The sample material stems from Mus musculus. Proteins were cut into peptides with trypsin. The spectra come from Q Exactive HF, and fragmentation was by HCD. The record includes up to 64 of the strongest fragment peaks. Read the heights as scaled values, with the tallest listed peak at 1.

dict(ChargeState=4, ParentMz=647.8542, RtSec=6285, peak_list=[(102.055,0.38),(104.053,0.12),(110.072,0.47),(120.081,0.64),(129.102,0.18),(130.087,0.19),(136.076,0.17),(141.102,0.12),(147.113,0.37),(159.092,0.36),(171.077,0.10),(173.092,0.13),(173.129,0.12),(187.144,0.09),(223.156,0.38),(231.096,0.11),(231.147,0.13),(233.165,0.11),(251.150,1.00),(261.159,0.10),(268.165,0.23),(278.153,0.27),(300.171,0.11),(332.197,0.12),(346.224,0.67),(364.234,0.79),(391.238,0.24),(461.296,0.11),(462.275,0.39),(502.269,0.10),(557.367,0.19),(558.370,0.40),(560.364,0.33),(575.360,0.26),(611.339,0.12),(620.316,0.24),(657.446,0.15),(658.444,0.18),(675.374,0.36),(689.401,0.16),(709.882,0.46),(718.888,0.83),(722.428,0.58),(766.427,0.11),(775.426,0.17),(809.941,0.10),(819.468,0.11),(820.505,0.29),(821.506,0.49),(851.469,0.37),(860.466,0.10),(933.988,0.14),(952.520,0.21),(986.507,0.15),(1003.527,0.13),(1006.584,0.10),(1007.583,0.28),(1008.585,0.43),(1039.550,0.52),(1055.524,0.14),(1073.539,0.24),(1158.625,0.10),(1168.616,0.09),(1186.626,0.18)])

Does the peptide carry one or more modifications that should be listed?
Modifications to report: none.

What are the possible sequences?
#1 HLLPVETQRFQSISTEFLALMK, 99%

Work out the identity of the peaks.
y1 at 147.113, y2 at 278.153, y3 at 391.238, y4 at 462.275, y5 at 575.360, y6 at 722.428, y7 at 851.469, y8 at 952.520, y9 at 1039.550, b2 at 251.150, b3 at 364.234, b4++ at 231.147, b6 at 689.401, b10++ at 611.339, b11++ at 675.374, b12++ at 718.888, b13++ at 775.426, b16++ at 933.988, y1-H2O at 129.102, y1-NH3 at 130.087, b3-H2O at 346.224, b12-H2O++ at 709.882, b13-H2O++ at 766.427, b14-H2O++ at 809.941, b15-H2O++ at 860.466, a2 at 223.156, ET internal at 231.096, FL-CO internal at 233.165, FL internal at 261.159, FLA internal at 332.197, imm(E) at 102.055, imm(M) at 104.053, imm(H) at 110.072, imm(F) at 120.081

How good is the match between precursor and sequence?
Error +1.7 ppm vs. calculated m/z 647.8531.

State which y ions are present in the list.
y1, y2, y3, y4, y5, y6, y7, y8 and y9.